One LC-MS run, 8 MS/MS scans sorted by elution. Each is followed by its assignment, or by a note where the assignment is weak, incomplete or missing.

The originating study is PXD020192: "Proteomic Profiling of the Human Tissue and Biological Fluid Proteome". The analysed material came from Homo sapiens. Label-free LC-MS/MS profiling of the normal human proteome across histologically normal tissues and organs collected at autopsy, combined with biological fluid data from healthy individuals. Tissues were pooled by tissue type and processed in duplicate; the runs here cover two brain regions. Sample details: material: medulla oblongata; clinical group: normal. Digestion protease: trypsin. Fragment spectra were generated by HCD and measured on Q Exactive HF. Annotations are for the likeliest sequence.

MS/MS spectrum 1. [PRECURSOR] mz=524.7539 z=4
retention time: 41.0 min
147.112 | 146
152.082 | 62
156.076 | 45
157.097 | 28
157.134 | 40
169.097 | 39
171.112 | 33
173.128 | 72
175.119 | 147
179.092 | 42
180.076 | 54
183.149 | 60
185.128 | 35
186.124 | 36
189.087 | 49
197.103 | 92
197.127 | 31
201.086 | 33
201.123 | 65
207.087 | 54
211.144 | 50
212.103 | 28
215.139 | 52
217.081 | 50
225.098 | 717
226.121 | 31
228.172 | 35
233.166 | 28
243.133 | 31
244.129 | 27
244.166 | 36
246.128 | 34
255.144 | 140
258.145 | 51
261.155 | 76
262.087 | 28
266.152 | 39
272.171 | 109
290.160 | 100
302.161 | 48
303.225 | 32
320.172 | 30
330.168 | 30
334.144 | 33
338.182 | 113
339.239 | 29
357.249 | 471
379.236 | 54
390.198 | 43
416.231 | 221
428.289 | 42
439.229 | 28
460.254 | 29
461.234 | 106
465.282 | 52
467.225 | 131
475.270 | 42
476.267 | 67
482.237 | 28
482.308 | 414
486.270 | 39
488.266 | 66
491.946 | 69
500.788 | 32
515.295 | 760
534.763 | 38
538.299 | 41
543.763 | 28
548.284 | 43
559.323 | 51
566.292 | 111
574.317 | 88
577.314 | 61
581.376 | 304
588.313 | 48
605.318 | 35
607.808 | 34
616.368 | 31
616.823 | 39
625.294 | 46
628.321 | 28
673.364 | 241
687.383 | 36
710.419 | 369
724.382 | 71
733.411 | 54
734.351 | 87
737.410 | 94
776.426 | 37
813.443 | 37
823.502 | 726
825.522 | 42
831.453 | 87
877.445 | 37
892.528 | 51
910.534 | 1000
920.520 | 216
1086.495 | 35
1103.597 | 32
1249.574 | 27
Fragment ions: 147.11 = y1 +K, 261.16 = y2 +N, 390.20 = y3 +E, 461.23 = y4 +A, 574.32 = y5 +I, 734.35 = y6 +C(cam), 186.12 = b1 +(cam)-K, 1086.50 = b9, 543.76 = b9 2+, 1249.57 = b10 +Y, 625.29 = b10 2+, 244.13 = y2-NH3
Call: (cam)-KVDKNDEAEYIC(cam)IAENK - unlikely, 35%

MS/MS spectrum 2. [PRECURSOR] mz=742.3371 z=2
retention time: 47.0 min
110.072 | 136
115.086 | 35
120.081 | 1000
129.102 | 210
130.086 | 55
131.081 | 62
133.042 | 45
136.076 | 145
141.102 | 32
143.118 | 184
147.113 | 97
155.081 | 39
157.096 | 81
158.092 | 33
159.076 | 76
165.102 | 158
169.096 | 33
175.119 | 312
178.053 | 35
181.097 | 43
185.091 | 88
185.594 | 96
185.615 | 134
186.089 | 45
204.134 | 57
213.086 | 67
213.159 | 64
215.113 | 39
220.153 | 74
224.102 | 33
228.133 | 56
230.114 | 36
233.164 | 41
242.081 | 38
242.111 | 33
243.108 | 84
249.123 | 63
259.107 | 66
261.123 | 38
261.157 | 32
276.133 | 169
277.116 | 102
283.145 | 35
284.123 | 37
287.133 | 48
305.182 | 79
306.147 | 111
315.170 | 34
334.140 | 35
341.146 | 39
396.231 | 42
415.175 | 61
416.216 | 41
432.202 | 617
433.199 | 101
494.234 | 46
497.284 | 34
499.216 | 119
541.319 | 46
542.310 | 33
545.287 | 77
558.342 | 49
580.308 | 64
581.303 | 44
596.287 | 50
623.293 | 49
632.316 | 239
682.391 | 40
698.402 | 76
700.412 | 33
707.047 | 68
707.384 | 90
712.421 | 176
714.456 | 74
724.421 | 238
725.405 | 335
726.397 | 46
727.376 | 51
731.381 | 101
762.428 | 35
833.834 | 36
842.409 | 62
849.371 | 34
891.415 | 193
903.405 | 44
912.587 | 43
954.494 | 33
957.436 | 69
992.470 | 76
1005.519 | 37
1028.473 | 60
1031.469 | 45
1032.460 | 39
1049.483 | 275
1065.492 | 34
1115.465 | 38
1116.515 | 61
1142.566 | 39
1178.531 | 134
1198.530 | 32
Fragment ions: 175.12 = y1 +R, 432.20 = y3 +PC(cam), 545.29 = y4 +I, 632.32 = y5 +S, 731.38 = y6 +V, 891.42 = y7 +C(cam), 992.47 = y8 +T, 1049.48 = y9 +G, 1178.53 = y10 +E, 159.08 = b2 +SA, 306.15 = b3 +F, 158.09 = y1-NH3, 415.18 = y3-NH3, 1031.47 = y9-H2O, 1032.46 = y9-NH3, 131.08 = a2, 334.14 = internal FEG, 120.08 = immonium F, 133.04 = immonium C(cam)
Call: SAFEGTC(cam)VSIPC(cam)R - confident, 99%

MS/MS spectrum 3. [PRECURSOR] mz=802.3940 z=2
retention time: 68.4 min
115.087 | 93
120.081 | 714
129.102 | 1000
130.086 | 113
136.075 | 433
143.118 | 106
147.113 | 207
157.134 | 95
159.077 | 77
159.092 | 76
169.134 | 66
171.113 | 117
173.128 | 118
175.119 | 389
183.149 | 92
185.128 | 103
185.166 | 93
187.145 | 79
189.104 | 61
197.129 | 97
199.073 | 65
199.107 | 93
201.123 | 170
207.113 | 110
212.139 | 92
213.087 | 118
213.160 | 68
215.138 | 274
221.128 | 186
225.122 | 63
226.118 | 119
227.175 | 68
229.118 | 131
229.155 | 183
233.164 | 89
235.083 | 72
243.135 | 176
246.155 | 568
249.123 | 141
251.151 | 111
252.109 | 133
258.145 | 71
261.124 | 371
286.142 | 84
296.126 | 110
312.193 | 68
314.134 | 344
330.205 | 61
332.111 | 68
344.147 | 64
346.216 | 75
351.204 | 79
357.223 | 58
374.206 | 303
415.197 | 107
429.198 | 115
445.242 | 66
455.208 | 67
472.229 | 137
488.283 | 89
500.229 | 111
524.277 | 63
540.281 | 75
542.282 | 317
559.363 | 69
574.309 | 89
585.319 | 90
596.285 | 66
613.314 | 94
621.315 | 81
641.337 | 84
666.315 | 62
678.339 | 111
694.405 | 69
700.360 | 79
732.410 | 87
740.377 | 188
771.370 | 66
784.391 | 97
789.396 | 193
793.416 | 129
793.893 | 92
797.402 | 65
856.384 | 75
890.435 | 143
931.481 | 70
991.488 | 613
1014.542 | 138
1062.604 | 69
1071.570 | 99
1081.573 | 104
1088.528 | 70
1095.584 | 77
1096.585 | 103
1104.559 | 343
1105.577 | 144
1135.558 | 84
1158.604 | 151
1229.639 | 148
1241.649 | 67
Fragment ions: 175.12 = y1 +R, 246.16 = y2 +A, 789.40 = y6, 890.44 = y7 +T, 991.49 = y8 +T, 1104.56 = y9 +L, 1241.65 = y10 +H, 621.32 = y10 2+, 678.34 = y11 2+ +N, 249.12 = b2 +TF, 500.23 = b4 +NH, 613.31 = b5 +L, 771.37 = y6-H2O, 596.29 = b5-NH3, 797.40 = b7-H2O, 221.13 = a2, 472.23 = a4, 793.89 = precursor-NH3 2+, 429.20 = internal LEDA, 120.08 = immonium F, 159.09 = immonium W
Call: TFNHLTTWLEDAR - confident, 99%

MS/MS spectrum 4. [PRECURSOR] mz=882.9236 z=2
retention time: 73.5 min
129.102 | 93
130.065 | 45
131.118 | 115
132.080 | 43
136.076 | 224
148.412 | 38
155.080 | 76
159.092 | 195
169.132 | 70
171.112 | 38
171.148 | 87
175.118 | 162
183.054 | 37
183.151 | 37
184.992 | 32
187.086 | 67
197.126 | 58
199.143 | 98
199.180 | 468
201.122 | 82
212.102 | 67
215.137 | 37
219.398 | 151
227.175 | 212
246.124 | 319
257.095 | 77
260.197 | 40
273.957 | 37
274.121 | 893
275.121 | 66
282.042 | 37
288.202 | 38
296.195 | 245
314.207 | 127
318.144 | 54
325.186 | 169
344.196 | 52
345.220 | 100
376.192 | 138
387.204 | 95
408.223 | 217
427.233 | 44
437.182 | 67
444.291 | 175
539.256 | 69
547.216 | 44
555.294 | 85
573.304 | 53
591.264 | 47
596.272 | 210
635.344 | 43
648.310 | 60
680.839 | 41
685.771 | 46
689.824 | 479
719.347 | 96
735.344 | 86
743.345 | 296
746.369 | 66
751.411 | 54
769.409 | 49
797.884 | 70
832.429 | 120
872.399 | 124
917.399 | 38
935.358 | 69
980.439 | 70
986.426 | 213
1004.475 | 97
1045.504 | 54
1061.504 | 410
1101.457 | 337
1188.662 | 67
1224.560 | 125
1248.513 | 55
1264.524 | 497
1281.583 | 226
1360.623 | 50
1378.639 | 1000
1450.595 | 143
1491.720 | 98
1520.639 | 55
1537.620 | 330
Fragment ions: 175.12 = y1 +R, 288.20 = y2 +L, 345.22 = y3 +G, 444.29 = y4 +V, 719.35 = y6 +C(cam)D, 832.43 = y7 +L, 1004.48 = y9 +GD, 1061.50 = y10 +G, 1224.56 = y11 +Y, 1281.58 = y12 +G, 1378.64 = y13 +P, 689.82 = y13 2+, 1491.72 = y14 +L, 746.37 = y14 2+, 274.12 = b2 +LC(cam), 387.20 = b3 +L, 1360.62 = y13-H2O, 743.35 = b7-H2O, 246.12 = a2, 155.08 = internal PG, 171.11 = internal GL, 318.14 = internal PGY, 547.22 = internal PGYGGD, 136.08 = immonium Y
Call: LC(cam)LPGYGGDLC(cam)DVGLR - confident, 99%

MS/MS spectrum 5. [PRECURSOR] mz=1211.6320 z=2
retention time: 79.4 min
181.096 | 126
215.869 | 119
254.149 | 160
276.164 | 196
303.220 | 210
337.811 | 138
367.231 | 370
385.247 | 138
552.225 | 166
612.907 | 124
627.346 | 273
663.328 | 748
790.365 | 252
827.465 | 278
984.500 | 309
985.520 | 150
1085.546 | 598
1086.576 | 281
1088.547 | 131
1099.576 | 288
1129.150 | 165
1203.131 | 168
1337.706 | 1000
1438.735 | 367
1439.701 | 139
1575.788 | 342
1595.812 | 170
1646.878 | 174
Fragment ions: 627.35 = y5, 827.47 = y7 +LS, 1337.71 = y13, 1438.74 = y14 +T, 1575.79 = y15 +H, 1646.88 = y16 +A, 385.25 = b3 +(cam)-LTL, 663.33 = b5 +YD, 984.50 = b8 +IAH, 1085.55 = b9 +T, 1595.81 = b15, 254.15 = b2-H2O, 367.23 = b3-H2O, 1203.13 = precursor-NH3 2+
Call: (cam)-LTLYDIAHTPGVAADLSHIETK - possible, 40%

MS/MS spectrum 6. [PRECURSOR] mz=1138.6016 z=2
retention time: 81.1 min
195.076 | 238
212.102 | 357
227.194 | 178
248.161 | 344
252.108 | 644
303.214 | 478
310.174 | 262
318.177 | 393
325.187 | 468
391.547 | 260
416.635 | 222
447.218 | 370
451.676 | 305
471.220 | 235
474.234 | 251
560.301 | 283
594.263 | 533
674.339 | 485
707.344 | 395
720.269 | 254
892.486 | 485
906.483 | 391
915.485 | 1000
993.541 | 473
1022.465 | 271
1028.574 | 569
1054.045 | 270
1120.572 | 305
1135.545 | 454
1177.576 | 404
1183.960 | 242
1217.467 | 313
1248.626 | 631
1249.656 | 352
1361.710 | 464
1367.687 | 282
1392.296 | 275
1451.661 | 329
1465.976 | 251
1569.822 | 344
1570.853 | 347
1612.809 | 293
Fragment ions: 318.18 = y3 +NGK, 447.22 = y4 +E, 560.30 = y5 +I, 674.34 = y6 +N, 915.49 = y9 +GAI, 1028.57 = y10 +I, 252.11 = b2 +GH(cam), 594.26 = b5 +LDN, 707.34 = b6 +I, 1022.47 = b9 +SNN, 1135.55 = b10 +L, 1248.63 = b11 +L, 1361.71 = b12 +I, 906.48 = b17-H2O 2+, 471.22 = internal NIEN
Call: GH(cam)LDNISNNLLIGAINIENGK - possible, 45%; else (cam)-GHLDNISNNLLIGAINIENGK - unlikely, 25%

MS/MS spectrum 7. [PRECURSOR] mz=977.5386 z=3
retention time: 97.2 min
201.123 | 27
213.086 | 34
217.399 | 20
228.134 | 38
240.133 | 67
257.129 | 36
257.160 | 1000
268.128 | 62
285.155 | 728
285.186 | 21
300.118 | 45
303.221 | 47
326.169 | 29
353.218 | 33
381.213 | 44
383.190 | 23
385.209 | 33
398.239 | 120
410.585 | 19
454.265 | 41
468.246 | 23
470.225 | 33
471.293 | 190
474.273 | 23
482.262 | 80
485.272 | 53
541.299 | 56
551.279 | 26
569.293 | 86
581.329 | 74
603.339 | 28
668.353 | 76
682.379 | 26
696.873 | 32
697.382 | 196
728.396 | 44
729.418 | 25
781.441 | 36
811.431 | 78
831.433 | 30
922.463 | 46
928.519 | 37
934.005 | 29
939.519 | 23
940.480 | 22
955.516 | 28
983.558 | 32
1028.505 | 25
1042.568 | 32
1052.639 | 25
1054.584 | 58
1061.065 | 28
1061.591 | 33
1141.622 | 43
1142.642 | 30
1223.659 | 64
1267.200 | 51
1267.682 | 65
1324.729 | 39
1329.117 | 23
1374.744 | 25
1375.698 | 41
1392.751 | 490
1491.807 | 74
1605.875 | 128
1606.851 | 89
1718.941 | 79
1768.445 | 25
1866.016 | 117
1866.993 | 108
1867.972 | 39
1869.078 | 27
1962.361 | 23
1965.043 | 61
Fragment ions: 471.29 = y4, 697.38 = y6 +PE, 811.43 = y7 +N, 939.52 = y8 +K, 1392.75 = y12, 696.87 = y12 2+, 1491.81 = y13 +V, 1605.88 = y14 +N, 1718.94 = y15 +L, 1866.02 = y16 +F, 1965.04 = y17 +V, 1223.66 = y22 2+, 1267.20 = y23 2+ +S, 285.16 = b2 +(cam)-NL, 398.24 = b3 +I, 485.27 = b4 +S, 454.27 = y4-NH3, 1374.74 = y12-H2O, 1375.70 = y12-NH3, 268.13 = b2-NH3, 381.21 = b3-NH3, 468.25 = b4-NH3, 257.16 = a2, 201.12 = internal IS, 213.09 = internal PD, 228.13 = internal LN, 300.12 = internal SPD, 326.17 = internal PDL, 383.19 = internal PDLG, 385.21 = internal DLGV, 474.27 = internal VFLN, 482.26 = internal PDLGV, 551.28 = internal PEPNI, 581.33 = internal PDLGVV
Call: (cam)-NLISPDLGVVFLNVPENLKNPEPNIK - possible, 60%

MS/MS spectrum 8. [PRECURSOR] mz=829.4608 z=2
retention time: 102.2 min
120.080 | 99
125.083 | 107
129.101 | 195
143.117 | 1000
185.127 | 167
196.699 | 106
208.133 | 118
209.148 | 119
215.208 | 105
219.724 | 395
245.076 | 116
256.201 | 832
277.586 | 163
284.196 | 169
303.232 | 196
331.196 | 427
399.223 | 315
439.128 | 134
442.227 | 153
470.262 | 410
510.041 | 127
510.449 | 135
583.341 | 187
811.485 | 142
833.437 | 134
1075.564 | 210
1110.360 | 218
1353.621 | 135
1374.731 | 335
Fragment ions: 331.20 = y3 +PSK, 833.44 = y7, 1075.56 = y9 +IE, 1374.73 = y12 +DAL, 284.20 = b2 +(cam)-LI, 399.22 = b3 +D, 470.26 = b4 +A, 583.34 = b5 +L, 129.10 = y1-H2O, 442.23 = y4-NH3, 143.12 = a1, 256.20 = a2, 185.13 = internal AL, 120.08 = immonium F
Call: (cam)-LIDALIENFLQPSK - unlikely, 35%